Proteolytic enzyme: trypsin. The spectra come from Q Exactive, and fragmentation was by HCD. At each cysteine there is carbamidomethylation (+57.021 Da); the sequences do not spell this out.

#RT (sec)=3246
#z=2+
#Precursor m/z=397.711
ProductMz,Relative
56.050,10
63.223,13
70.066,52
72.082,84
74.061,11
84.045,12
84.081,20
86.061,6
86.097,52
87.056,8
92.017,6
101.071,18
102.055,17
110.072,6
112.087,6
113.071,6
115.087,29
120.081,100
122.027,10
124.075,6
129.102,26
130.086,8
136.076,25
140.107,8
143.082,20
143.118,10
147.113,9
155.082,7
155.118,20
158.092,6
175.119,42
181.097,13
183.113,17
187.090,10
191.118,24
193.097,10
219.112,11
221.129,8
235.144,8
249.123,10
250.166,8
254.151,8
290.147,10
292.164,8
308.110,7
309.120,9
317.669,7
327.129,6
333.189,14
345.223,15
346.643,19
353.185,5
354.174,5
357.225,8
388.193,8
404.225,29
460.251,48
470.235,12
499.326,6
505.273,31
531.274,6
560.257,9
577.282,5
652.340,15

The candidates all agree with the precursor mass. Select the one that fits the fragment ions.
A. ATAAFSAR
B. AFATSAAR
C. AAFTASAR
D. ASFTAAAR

Selected: C, AAFTASAR.

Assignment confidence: 98%
Peak annotations: 74.061 immonium T, 112.087 immonium R-NH3, 115.087 a2, 120.081 immonium F, 143.082 b2, 158.092 y1-NH3, 175.119 y1, 290.147 b3, 317.669 y6-H2O(2+), 333.189 y3, 353.185 y7-H2O(2+), 404.225 y4, 505.273 y5, 652.340 y6